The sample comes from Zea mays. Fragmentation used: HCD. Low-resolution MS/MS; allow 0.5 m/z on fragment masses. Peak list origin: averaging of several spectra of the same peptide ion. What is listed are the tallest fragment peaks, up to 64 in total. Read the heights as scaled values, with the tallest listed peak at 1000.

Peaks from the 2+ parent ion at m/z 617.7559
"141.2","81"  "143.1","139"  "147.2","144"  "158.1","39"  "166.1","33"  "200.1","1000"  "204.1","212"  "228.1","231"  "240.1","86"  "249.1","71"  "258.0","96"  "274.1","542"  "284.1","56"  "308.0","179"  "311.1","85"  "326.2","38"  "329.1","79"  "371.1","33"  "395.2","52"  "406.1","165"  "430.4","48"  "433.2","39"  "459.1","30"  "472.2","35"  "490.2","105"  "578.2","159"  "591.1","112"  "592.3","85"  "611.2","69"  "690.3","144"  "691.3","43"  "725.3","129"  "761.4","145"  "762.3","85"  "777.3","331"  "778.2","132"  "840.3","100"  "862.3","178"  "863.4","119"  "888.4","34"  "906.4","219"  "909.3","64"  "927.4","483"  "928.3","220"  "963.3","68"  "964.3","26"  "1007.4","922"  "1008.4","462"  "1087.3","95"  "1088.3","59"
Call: FC[Carbamidomethyl]SDFTASDGK
Assignment confidence: firm
Modifications: carbamidomethylation on C2; Molecular formula: C52H75N13O20S; Monoisotopic mass: 1233.4972 Da; Bond coverage: 8 of 10; Order not shown by the fragments: T6-A7, S8-D9
Matched peaks: 927.4 -> y9; 928.3 -> y9 13C; 204.1 -> y2; 308.0 -> b2; 406.1 -> y4; 578.2 -> y6; 147.2 -> y1; 725.3 -> y7; 840.3 -> y8; 1087.3 -> y10; 909.3 -> y9-18; 395.2 -> b3; 888.4 -> a8; 459.1 -> y5-18